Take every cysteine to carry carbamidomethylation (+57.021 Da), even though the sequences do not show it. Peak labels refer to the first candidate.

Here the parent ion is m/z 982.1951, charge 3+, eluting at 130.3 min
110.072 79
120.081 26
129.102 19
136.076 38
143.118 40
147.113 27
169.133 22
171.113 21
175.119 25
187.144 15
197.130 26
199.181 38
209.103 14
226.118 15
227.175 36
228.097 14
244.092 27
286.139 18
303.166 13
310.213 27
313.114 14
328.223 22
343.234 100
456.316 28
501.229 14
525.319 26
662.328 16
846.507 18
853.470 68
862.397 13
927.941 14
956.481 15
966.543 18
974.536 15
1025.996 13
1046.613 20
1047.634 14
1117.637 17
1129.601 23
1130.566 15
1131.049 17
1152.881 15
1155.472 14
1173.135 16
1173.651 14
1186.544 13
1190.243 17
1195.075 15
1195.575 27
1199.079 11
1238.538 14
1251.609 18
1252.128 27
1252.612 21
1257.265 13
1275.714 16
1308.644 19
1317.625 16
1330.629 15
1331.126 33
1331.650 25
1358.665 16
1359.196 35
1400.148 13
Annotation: none made
Proposed sequence: unassigned
Observed mass: 2943.563 Da

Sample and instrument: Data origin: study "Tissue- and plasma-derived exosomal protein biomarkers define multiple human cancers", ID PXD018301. The study's record names Homo sapiens and Mus musculus. Experimental condition: material: exosomes from cell culture supernatant; extract: sequential ultracentrifugation, tryptic digest. Digestion: trypsin. The technique used to fragment the peptides was HCD.